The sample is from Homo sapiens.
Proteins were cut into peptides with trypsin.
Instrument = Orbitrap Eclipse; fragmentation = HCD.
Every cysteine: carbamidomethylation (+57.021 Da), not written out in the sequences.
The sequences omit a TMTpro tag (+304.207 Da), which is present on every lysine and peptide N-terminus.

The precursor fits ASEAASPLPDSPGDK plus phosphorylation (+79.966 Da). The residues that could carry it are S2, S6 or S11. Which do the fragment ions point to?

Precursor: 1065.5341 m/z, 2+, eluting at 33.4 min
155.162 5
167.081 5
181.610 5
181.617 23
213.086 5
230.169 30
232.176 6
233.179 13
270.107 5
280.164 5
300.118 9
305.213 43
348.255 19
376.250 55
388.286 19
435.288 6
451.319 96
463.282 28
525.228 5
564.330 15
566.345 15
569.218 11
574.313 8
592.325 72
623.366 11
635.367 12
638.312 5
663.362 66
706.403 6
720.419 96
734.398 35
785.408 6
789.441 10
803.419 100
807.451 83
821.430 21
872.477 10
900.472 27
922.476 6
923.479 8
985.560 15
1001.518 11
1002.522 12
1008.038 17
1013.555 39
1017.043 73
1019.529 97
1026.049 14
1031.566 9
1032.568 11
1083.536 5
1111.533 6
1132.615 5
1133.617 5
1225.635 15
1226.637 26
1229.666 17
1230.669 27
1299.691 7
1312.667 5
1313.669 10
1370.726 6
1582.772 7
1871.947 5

Modification site S6, peptide ASEAAS(+79.97)PLPDSPGDK. A fit to b3 at 592.325, b4 at 663.362 and b5 at 734.398 is obtained with S6 and not with S2. It is S6, and not S11, that fits y5 at 807.451, y7 at 1019.529 and y9 at 1229.666.

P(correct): 0.99
Peaks accounted for:
451.319 → y1 +K
566.345 → y2 +D
623.366 → y3 +G
720.419 → y4 +P
807.451 → y5 +S
922.476 → y6 +D
1019.529 → y7 +P
1132.615 → y8 +L
1229.666 → y9 +P
376.250 → b1 +A
463.282 → b2 +S
592.325 → b3 +E
663.362 → b4 +A
734.398 → b5 +A
1111.533 → b8 +S(+79.97)PL
789.441 → y5-H2O
1001.518 → y7-H2O
785.408 → y13-H3PO4²⁺
574.313 → b3-H2O
803.419 → b6-H3PO4
900.472 → b7-H3PO4
1013.555 → b8-H3PO4
1225.635 → b10-H3PO4
1312.667 → b11-H3PO4
348.255 → a1
435.288 → a2
564.330 → a3
635.367 → a4
706.403 → a5
1083.536 → a8
213.086 → internal-PD
270.107 → internal-PGD
300.118 → internal-PDS
569.218 → internal-PDSPGD
305.213 → intact tag
1002.522 → y7-H2O M+1
1133.617 → y8 M+1